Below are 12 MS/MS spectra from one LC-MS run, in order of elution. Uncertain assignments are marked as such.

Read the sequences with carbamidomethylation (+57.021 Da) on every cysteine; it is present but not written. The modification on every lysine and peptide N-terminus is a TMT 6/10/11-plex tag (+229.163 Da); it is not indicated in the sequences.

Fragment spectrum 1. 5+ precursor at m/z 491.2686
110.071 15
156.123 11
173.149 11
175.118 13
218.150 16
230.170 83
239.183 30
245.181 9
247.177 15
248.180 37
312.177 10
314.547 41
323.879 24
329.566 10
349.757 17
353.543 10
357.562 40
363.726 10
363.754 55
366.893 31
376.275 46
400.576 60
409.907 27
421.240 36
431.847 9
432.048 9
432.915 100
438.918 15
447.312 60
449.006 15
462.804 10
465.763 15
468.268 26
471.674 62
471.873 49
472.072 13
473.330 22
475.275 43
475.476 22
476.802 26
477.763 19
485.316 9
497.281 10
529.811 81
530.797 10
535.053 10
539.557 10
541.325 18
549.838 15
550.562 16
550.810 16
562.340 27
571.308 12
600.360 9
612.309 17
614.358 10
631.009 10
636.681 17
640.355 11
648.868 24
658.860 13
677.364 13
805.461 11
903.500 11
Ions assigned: no assignments
Matches: not identified
Neutral mass: 2451.307 Da

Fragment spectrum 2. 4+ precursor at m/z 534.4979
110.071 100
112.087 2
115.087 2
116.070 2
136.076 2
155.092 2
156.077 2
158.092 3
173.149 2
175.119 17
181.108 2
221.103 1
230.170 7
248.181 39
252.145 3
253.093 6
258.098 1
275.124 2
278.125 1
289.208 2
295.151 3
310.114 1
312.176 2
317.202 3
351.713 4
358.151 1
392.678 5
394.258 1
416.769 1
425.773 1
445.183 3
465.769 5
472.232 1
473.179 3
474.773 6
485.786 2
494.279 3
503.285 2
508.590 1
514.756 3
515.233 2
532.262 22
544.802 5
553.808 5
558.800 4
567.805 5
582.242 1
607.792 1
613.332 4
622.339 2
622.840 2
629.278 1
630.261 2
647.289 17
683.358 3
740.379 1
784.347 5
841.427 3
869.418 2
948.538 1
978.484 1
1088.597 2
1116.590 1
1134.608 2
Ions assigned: no assignments
Matches: no reliable match
Neutral mass: 2133.962 Da

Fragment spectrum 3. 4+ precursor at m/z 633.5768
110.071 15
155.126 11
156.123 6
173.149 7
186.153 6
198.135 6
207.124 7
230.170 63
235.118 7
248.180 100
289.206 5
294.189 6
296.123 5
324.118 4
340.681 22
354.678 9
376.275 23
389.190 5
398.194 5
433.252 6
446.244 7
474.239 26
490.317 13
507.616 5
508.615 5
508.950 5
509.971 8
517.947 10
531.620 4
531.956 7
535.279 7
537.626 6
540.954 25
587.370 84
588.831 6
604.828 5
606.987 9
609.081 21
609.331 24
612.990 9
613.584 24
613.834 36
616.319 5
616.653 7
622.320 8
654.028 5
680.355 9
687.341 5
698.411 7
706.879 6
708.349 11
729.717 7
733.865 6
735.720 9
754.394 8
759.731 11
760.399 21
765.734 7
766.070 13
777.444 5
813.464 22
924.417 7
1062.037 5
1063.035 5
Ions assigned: no assignments
Matches: unassigned
Neutral mass: 2530.278 Da

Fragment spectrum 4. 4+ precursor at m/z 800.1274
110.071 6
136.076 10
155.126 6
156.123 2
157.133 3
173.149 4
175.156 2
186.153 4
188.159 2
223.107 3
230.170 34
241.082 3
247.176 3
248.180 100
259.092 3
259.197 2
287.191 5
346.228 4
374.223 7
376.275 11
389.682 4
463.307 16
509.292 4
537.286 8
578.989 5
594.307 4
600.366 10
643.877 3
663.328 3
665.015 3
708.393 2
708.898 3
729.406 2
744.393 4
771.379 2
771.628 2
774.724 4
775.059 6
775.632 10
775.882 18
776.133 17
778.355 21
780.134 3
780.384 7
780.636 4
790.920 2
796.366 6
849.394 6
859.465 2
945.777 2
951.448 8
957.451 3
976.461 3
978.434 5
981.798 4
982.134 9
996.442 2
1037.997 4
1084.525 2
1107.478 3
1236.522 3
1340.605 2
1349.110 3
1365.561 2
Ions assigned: no assignments
Matches: unassigned
Neutral mass: 3196.480 Da

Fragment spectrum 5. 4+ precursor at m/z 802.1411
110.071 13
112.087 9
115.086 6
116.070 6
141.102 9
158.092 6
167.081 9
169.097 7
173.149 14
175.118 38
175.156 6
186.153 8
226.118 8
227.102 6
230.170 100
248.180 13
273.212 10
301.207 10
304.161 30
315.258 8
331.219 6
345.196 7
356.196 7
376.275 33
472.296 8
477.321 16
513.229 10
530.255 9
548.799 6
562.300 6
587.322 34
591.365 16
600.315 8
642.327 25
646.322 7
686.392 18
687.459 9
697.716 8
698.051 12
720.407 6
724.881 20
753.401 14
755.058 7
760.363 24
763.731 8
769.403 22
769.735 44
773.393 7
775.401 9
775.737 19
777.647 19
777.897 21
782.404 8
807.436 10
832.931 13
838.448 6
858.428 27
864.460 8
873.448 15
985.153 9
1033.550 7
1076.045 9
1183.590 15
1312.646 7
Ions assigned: no assignments
Matches: no confident match
Neutral mass: 3204.535 Da

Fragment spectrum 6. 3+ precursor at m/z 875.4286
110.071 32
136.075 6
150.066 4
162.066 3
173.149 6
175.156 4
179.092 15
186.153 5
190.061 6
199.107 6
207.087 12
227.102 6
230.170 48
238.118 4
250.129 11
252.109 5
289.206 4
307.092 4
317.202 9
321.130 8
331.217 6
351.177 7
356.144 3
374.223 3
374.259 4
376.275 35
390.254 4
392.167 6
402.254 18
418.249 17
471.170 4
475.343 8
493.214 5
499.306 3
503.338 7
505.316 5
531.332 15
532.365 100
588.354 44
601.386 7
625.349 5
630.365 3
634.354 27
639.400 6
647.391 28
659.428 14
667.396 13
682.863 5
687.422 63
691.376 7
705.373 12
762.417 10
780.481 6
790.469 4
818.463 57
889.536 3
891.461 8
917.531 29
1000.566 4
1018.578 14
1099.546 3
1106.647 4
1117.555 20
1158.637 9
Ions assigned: no assignments
Matches: no confident match
Neutral mass: 2623.264 Da

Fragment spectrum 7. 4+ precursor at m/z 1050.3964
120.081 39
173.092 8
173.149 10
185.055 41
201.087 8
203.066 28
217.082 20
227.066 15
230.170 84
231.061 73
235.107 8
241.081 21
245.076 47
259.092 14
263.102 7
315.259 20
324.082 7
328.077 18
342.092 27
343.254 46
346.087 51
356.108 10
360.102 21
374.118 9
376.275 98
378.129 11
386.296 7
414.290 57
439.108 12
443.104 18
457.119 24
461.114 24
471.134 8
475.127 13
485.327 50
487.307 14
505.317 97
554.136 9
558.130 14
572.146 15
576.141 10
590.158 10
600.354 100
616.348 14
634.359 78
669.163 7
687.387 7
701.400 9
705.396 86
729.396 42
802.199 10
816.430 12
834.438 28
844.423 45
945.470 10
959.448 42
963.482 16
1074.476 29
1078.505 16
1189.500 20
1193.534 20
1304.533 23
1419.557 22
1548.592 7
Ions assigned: no assignments
Matches: no reliable match
Neutral mass: 4197.556 Da

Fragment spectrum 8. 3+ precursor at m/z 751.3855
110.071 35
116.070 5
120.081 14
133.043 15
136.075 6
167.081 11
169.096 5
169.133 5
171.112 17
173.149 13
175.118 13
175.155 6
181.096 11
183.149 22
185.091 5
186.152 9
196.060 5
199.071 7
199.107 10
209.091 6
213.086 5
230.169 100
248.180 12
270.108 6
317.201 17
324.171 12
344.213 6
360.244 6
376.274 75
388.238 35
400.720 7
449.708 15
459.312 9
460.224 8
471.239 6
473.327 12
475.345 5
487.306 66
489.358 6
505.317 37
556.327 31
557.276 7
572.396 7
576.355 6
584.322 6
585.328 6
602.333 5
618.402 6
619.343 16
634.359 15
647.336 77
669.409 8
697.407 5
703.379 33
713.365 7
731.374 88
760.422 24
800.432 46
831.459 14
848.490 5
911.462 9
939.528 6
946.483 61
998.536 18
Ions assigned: no assignments
Matches: no confident match
Neutral mass: 2251.135 Da

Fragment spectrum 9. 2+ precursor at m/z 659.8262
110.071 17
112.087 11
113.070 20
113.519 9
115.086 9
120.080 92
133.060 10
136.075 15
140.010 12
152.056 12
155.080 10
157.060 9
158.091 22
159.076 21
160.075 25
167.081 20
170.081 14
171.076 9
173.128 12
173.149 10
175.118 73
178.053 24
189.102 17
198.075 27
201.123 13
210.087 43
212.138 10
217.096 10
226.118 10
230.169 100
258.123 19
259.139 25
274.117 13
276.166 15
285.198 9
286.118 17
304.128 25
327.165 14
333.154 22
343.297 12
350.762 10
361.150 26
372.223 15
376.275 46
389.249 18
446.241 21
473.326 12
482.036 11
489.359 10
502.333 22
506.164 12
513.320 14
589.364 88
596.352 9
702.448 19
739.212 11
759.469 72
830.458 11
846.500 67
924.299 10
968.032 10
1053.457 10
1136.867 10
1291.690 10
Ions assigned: no assignments
Matches: unidentified
Neutral mass: 1317.638 Da

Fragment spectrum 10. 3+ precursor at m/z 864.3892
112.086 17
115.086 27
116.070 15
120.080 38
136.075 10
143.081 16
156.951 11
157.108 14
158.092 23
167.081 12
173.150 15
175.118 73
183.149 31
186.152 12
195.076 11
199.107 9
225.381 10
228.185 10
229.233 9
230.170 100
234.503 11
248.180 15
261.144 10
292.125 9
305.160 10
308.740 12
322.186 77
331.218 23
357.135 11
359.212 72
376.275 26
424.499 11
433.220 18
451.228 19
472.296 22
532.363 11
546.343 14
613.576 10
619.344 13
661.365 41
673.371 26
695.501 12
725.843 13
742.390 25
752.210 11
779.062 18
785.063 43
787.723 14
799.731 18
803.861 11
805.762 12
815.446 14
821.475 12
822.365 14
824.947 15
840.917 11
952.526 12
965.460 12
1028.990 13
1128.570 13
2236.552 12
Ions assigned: no assignments
Matches: none found
Neutral mass: 2590.146 Da

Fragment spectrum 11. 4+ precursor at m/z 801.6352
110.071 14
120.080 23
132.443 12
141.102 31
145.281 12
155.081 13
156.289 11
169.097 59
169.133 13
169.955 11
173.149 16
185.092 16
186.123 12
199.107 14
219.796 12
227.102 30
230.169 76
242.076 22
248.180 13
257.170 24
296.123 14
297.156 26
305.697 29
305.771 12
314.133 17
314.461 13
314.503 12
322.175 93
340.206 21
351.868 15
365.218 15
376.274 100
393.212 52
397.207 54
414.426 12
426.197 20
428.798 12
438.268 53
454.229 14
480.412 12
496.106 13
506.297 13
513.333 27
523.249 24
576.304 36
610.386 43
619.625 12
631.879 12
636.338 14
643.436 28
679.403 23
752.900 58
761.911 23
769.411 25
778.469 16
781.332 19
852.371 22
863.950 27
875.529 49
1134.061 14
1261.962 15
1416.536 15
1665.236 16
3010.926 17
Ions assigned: no assignments
Matches: no confident match
Neutral mass: 3202.512 Da

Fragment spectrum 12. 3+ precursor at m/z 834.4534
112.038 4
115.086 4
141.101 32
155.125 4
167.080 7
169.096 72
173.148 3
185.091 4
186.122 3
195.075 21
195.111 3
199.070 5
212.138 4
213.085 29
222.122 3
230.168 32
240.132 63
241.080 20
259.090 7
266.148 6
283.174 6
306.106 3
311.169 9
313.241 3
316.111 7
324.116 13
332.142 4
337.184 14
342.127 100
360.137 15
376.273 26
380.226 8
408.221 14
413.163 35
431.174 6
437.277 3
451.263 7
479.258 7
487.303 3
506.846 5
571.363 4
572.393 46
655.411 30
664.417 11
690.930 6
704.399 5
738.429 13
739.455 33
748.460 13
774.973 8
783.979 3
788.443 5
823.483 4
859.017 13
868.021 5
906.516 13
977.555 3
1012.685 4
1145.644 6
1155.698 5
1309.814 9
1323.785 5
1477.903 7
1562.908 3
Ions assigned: no assignments
Matches: unidentified
Neutral mass: 2500.338 Da

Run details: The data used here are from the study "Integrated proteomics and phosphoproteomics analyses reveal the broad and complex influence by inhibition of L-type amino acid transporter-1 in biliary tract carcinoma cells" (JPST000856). The sample derives from Homo sapiens. Conditions of this sample: strain: HuCCT1; material: biliary tract cancer cells; extract: IMAC phosphopeptide enrichment. Proteolysis was carried out with trypsin. These spectra were measured on Q Exactive.